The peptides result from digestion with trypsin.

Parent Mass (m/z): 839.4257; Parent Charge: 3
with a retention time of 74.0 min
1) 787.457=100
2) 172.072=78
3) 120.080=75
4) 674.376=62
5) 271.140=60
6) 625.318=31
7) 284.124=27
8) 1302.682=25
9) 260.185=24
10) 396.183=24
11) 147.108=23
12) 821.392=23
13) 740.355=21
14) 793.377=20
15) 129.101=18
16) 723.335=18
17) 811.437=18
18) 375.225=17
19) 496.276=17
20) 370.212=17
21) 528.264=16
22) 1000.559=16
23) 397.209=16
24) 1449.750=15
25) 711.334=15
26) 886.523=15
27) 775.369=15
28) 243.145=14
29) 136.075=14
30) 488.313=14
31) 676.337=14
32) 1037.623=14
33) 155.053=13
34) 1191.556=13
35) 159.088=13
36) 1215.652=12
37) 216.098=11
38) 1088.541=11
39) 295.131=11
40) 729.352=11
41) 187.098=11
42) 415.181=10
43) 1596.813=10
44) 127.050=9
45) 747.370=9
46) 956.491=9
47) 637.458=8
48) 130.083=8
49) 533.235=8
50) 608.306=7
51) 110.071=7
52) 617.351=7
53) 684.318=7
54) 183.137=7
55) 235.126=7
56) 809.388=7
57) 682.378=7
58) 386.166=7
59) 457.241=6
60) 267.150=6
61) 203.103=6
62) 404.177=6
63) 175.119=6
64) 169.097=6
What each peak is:
120.080 → immonium F
129.101 → y1-H2O
172.072 → b2
216.098 → TN internal
243.145 → a3
271.140 → b3
370.212 → b4
375.225 → y3
404.177 → STNT internal
415.181 → GEID internal
457.241 → b5
488.313 → y4
617.351 → y5
674.376 → y6
787.457 → y7
886.523 → y8
1000.559 → y9
1215.652 → y11
1302.682 → y12
1449.750 → y13
1596.813 → y14
Peptide call: GNVVSTNTFFFSTNNVIGEIDIK
How sure: 99%
Also possible: none close
PTMs: none | Precursor error: -1.7 ppm | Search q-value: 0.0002 | Neutral mass: 2515.255 Da | Peptide ends: one end was not made by the enzyme | Order not shown by the fragments: G1-N2, T6-F9, T13-N14, D21-K23